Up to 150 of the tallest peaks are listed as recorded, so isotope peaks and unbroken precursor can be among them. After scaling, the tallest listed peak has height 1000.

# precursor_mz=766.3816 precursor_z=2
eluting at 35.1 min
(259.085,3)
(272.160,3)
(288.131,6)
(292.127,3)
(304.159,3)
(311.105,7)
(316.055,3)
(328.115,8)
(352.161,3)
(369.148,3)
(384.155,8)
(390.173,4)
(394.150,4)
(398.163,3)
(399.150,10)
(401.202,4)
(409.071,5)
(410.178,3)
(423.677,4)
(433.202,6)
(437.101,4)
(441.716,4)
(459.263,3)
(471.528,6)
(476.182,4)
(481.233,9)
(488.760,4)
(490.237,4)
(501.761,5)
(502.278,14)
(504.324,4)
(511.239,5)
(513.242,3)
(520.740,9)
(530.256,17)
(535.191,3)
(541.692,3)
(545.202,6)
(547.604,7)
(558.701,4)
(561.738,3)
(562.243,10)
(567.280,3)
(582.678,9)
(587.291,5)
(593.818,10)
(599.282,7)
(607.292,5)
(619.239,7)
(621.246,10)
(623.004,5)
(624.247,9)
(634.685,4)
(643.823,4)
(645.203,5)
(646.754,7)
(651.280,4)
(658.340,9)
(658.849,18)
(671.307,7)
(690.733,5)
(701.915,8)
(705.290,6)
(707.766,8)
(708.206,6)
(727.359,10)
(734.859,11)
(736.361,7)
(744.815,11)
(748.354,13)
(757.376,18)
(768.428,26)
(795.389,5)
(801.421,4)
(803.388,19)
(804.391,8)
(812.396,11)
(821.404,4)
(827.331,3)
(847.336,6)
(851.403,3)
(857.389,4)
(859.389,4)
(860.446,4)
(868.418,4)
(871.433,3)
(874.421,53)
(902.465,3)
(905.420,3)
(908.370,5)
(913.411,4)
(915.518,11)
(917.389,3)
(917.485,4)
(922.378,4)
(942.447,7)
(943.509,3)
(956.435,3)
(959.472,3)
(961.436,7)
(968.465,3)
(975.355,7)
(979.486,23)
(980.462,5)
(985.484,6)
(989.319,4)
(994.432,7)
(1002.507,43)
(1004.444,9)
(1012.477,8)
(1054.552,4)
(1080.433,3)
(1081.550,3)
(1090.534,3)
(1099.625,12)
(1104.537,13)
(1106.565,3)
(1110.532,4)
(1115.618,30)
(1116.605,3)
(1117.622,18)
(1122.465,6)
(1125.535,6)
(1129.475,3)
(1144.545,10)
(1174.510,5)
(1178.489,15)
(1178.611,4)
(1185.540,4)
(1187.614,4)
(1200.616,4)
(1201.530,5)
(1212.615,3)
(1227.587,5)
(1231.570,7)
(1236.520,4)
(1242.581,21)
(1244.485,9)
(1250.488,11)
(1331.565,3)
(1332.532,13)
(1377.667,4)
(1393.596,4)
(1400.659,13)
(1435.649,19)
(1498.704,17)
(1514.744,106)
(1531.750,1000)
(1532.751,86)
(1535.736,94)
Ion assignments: 304.159: y2; 433.202: y3; 562.243: y4; 803.388: y6; 874.421: y7; 1002.507: y8; 501.761: y8 2+; 1115.618: y9; 593.818: y10 2+; 530.256: b5; 658.340: b6; 857.389: y7-NH3; 985.484: y8-NH3; 328.115: b3-H2O; 399.150: b4-H2O; 1081.550: b10-H2O; 757.376: p-H2O 2+; 1531.750: p; 804.391: y6 isotope; 1532.751: p isotope
Possible identities:
* ESEALKAQLEEER, fairly high, 90%
Mods: none
Calculated monoisotopic mass: 1530.7526 Da
Bond coverage: 8 of 12
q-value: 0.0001

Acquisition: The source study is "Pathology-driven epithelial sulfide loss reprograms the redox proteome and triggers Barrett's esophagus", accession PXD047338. This sample is of Homo sapiens origin. Protein cleavage by trypsin. The mass spectrometer used for acquisition was timsTOF Pro 2.